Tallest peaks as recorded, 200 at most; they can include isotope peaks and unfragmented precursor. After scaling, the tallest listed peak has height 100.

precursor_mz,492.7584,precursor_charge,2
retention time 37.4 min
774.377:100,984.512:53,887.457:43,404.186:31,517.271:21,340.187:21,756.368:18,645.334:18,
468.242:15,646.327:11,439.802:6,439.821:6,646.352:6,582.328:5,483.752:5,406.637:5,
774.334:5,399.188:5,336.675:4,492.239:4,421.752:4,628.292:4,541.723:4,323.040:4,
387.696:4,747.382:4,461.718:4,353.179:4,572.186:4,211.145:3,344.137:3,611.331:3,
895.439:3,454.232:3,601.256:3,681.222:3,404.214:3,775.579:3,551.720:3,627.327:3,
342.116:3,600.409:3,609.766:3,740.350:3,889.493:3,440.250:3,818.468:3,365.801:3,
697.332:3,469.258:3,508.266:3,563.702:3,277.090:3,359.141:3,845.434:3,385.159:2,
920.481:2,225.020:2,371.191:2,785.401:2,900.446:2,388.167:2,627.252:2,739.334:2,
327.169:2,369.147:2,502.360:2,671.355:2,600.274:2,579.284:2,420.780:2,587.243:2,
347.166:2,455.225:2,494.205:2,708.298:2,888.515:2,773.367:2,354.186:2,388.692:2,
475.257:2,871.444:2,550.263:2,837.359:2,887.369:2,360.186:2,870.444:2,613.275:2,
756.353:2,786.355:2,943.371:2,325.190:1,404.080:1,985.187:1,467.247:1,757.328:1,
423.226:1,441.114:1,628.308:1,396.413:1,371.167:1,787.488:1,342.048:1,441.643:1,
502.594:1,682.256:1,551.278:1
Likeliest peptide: PIEQLGGDR 99%
PTMs: none
Formula: C41H69N13O15
Calculated monoisotopic mass: 983.5036 Da
Bond coverage: 6 of 8
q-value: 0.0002
Protein: SURF1-like protein (surF1, A0A0H3CD96)
Organism: Caulobacter vibrioides
Stretches of unproven order: G7-R9
Peak assignments: 347.17 [y3+], 404.19 [y4+], 517.27 [y5+], 645.33 [y6+], 774.38 [y7+], 387.70 [y7++], 887.46 [y8+], 211.15 [b2+], 340.19 [b3+], 468.24 [b4+], 627.33 [y6-H2O+], 628.31 [y6-NH3+], 756.37 [y7-H2O+], 870.44 [y8-NH3+], 440.25 [a4+], 483.75 [precursor-H2O++], 984.51 [precursor+], 353.18 [int. IEQ-H2O], 371.19 [int. IEQ], 354.19 [int. IEQ-H2O isotope], 871.44 [y8-NH3+ isotope]

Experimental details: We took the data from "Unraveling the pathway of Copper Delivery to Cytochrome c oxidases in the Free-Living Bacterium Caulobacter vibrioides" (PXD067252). Organism of origin: Caulobacter vibrioides NA1000. Recorded for this sample: strain: NA1000; material: whole cells. Protease: trypsin. The spectra were recorded on timsTOF Pro.